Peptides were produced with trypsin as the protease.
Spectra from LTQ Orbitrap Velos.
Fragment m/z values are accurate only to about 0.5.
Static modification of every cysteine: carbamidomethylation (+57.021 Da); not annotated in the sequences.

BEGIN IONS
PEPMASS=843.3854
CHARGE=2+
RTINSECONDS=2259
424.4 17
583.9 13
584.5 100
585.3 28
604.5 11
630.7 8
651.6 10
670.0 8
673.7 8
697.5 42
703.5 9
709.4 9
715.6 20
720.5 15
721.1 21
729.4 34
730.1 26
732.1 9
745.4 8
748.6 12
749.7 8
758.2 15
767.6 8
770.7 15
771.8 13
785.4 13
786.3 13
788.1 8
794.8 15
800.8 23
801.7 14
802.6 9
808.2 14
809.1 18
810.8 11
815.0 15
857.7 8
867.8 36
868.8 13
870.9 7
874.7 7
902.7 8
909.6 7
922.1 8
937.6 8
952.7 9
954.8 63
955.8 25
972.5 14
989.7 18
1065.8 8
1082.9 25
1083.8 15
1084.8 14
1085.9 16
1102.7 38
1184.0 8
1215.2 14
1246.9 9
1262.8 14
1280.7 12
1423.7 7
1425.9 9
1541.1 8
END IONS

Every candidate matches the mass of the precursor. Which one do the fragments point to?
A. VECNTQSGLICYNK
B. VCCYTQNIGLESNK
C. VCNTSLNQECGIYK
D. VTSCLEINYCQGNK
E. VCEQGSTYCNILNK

A fits best.

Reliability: 99%
Assigned peaks:
y3+: 424.4
y4+: 584.5
y4+ iso1: 585.3
b5+: 604.5
y5+: 697.5
b6-NH3+: 715.6
y12++: 729.4
y6+: 810.8
y7+: 867.8
y7+ iso1: 868.8
y8-NH3+: 937.6
y8+: 954.8
y8+ iso1: 955.8
b9+: 989.7
y9+: 1082.9
y9+ iso1: 1083.8
b10+: 1102.7
b11+: 1262.8
b12+: 1425.9